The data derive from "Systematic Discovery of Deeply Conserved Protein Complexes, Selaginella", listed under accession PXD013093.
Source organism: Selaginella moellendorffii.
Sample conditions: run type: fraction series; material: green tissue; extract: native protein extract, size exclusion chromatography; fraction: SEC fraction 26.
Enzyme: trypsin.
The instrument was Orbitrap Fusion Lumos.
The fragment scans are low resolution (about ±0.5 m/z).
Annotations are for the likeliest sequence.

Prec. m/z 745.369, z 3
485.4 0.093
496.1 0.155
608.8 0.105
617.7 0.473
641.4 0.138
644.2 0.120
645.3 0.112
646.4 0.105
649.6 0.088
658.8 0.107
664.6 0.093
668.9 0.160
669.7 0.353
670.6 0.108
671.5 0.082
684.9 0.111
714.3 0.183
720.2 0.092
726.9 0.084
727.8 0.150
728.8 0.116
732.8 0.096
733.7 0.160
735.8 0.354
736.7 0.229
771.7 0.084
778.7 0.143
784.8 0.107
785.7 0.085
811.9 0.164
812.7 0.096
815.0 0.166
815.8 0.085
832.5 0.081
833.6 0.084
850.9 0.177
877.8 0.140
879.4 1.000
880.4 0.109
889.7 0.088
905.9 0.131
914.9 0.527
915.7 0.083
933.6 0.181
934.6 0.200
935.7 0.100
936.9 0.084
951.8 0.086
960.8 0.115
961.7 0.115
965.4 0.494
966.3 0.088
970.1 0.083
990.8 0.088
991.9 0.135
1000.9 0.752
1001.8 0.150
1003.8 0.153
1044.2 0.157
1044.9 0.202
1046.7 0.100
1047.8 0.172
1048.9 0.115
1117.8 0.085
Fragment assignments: 879.4 = y15++, 1000.9 = y18++, 914.9 = y16++ or b17++, 965.4 = y17++, 815.0 = y13++, 1044.2 = y19++, 649.6 = y10++ or y5
Candidates: {"FSATAGASDEKYEVELELFK": 0.99}
Chemical formula: C101H152N22O35 | Calculated monoisotopic mass: 2233.0790 Da | Share of listed intensity explained: 29% | Bonds covered: 5 of 19 | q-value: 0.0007 | Measured neutral mass: 2233.085 Da